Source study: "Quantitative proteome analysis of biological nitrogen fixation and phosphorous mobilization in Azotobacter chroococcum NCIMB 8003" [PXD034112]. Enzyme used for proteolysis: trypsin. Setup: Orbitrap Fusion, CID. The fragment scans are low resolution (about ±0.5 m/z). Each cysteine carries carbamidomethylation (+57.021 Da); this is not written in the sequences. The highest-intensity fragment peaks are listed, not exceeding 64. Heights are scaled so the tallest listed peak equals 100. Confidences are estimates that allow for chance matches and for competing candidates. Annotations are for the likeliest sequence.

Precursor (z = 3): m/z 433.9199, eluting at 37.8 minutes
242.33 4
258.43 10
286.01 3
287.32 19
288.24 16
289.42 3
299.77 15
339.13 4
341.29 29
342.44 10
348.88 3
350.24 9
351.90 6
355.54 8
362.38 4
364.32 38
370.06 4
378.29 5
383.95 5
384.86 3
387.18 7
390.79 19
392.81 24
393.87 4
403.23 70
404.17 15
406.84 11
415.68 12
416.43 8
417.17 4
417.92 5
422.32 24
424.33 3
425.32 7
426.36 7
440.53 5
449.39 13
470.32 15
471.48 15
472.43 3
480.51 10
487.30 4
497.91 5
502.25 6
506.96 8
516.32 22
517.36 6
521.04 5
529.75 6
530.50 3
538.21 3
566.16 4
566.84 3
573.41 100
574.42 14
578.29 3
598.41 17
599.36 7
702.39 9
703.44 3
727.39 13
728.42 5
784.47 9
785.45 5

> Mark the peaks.
242.33 (b2), 287.32 (y5(2+)), 288.24 (y2), 299.77 (b5(2+)), 341.29 (b3), 351.90 (y6(2+)), 364.32 (b6(2+)), 392.81 (b7(2+)), 403.23 (y3), 404.17 (y3 13C), 415.68 (y7(2+)), 449.39 (b8(2+)), 470.32 (b4), 480.51 (y8(2+)), 506.96 (b9(2+)), 516.32 (y4), 517.36 (y4 13C), 573.41 (y5), 574.42 (y5 13C), 598.41 (b5), 599.36 (b5 13C), 702.39 (y6), 703.44 (y6 13C), 727.39 (b6), 728.42 (b6 13C), 784.47 (b7), 785.45 (b7 13C)

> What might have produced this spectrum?
KIVEQEGLDLR, secure

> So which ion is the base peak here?
The peak at m/z 573.41 is y5: the last 5 residues (GLDLR), charge 1+.

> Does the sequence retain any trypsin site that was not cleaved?
1 altogether: after K1.

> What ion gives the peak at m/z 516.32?
The ion y4 gives the peak at m/z 516.32; it corresponds to the last 4 residues (LDLR), charge 1+.

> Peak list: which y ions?
y2, y3, y4, y5, y6, y7 and y8.